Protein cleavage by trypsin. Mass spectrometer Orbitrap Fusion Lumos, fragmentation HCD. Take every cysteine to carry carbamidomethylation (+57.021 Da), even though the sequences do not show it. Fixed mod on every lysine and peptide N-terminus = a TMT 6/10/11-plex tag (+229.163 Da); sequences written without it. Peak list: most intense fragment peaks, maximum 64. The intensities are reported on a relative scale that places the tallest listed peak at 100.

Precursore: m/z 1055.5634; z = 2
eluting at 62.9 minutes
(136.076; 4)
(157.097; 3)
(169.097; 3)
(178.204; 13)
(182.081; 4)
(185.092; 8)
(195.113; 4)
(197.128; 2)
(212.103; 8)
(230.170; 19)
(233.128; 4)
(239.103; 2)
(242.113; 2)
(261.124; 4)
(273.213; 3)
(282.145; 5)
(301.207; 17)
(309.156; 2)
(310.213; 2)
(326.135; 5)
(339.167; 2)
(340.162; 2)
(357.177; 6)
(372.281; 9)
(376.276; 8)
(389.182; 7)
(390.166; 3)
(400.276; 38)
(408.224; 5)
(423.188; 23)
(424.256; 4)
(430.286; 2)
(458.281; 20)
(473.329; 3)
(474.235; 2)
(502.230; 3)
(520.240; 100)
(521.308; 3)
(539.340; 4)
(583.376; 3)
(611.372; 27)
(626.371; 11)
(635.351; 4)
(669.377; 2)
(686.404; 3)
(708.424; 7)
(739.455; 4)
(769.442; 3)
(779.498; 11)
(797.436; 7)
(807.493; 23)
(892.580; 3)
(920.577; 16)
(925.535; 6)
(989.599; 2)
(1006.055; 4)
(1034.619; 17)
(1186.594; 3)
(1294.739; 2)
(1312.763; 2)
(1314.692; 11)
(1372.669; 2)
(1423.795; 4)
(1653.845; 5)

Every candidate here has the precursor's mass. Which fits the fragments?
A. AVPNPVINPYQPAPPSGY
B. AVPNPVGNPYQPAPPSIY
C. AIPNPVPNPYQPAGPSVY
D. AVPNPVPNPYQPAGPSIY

The answer is A. Compare the matched b and y ions: 13 for A, 6 for B, 2 for C and 6 for D.

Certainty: 0.99
Annotated peaks: 136.076 = imm(Y); 157.097 = internal-PS-CO; 169.097 = internal-PA; 182.081 = y1; 185.092 = internal-PS; 195.113 = internal-PP; 197.128 = internal-VP; 212.103 = internal-PN; 230.170 = cleaved tag; 233.128 = internal-PY-CO; 239.103 = y2; 242.113 = internal-PSG; 261.124 = internal-PY; 273.213 = a1; 282.145 = internal-PPS; 301.207 = b1; 309.156 = internal-PNP; 310.213 = internal-PVI; 326.135 = y3; 339.167 = internal-PPSG; 372.281 = a2; 389.182 = internal-PYQ; 400.276 = b2; 408.224 = internal-VPNP; 423.188 = y4; 424.256 = internal-NPVI; 502.230 = y5-H2O; 520.240 = y5; 521.308 = internal-PNPVI; 583.376 = a4; 611.372 = b4; 635.351 = internal-PNPVIN; 708.424 = b5; 779.498 = a6; 807.493 = b6; 892.580 = a7; 920.577 = b7; 1034.619 = b8; 1294.739 = b10